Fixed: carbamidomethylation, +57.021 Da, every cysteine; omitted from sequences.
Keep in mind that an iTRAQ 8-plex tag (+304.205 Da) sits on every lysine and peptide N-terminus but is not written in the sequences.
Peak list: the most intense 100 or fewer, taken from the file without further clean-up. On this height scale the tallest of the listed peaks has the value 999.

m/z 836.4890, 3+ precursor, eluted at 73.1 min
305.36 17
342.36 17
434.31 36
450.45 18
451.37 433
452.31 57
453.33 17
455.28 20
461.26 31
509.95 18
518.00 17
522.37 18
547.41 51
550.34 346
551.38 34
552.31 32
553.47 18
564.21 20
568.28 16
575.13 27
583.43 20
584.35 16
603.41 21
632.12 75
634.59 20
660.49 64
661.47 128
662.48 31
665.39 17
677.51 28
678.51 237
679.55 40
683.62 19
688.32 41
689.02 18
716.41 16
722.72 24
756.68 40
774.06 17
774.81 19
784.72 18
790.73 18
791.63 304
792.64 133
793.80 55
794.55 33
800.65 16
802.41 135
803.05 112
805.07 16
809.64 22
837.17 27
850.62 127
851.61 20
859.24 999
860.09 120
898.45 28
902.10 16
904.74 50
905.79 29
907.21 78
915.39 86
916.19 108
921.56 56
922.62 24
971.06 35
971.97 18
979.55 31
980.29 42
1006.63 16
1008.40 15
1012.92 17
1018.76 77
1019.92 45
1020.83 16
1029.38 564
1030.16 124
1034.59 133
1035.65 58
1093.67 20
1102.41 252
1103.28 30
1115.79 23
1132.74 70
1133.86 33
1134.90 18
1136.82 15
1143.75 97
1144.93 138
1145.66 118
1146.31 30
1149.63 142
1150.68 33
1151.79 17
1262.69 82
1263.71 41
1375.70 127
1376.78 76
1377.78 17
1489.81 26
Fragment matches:
m/z 451.37: y1
m/z 550.34: y2
m/z 678.51: y3
m/z 791.63: y4
m/z 904.74: y5
m/z 1018.76: y6
m/z 1132.74: y7
m/z 547.41: b2
m/z 921.56: b6
m/z 1034.59: b7
m/z 1149.63: b8
m/z 1262.69: b9
m/z 632.12: b9++
m/z 1375.70: b10
m/z 1489.81: b11
m/z 802.41: b12++
m/z 859.24: b13++
m/z 915.39: b14++
m/z 979.55: b15++
m/z 1029.38: b16++
m/z 660.49: y3-H2O
m/z 661.47: y3-NH3
m/z 1115.79: y7-NH3
m/z 452.31: y1 M+1
m/z 551.38: y2 M+1
m/z 662.48: y3-NH3 M+1
m/z 792.64: y4 M+1
m/z 905.79: y5 M+1
m/z 922.62: b6 M+1
m/z 1019.92: y6 M+1
m/z 1035.65: b7 M+1
m/z 1133.86: y7 M+1
m/z 1150.68: b8 M+1
m/z 1263.71: b9 M+1
m/z 1376.78: b10 M+1
Plausible peptides:
1) EISSEAIDLINNLLQVK (prob. 0.99)
Formula: C97[13C]14H191N27[15N]2O35 | Neutral mass: 2506.445 Da | Stretches of unproven order: E1-I2, S3-A6

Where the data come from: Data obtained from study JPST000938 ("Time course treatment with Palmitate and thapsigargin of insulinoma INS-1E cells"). The specimen is from Rattus rattus. Sample details: material: INS-1E insulinoma cells; strain: INS-1E. Digest: trypsin. Tandem mass spectra were obtained on LTQ Orbitrap Velos by means of CID fragmentation. Fragment masses are of low resolution, good to about 0.5 m/z.